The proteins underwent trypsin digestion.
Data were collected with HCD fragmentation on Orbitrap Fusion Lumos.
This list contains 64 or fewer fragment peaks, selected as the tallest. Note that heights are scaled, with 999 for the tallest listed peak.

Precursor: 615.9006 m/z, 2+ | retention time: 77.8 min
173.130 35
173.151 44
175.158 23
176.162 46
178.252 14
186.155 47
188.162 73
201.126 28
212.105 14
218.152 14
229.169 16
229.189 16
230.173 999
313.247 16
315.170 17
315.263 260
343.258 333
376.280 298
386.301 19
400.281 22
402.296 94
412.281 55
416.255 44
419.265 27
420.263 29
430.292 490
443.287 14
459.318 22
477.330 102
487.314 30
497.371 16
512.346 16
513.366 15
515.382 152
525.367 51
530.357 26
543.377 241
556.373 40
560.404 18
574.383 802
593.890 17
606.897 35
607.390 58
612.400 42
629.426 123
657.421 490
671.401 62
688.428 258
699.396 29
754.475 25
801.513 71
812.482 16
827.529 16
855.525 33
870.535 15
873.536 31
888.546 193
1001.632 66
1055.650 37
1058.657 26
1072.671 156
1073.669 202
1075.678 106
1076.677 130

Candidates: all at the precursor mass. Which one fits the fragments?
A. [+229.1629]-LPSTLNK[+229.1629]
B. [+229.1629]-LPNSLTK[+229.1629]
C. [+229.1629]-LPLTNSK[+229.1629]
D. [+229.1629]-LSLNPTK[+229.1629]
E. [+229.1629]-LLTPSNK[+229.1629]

It's D: [+229.1629]-LSLNPTK[+229.1629]. Match counts for b and y ions: 4 for A, 6 for B, 4 for C, 12 for D and 4 for E.

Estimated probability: 0.99
Peak labels:
m/z 173.130: internal SL-CO
m/z 201.126: internal SL
m/z 212.105: internal NP
m/z 230.173: intact tag
m/z 315.170: internal SLN
m/z 315.263: a1
m/z 343.258: b1
m/z 376.280: y1
m/z 402.296: a2
m/z 412.281: b2-H2O
m/z 430.292: b2
m/z 459.318: y2-H2O
m/z 477.330: y2
m/z 515.382: a3
m/z 525.367: b3-H2O
m/z 543.377: b3
m/z 556.373: y3-H2O
m/z 574.383: y3
m/z 606.897: prec-H2O²⁺
m/z 607.390: prec-NH3²⁺
m/z 629.426: a4
m/z 657.421: b4
m/z 671.401: y4-NH3
m/z 688.428: y4
m/z 754.475: b5
m/z 801.513: y5
m/z 827.529: a6
m/z 855.525: b6
m/z 870.535: y6-H2O
m/z 888.546: y6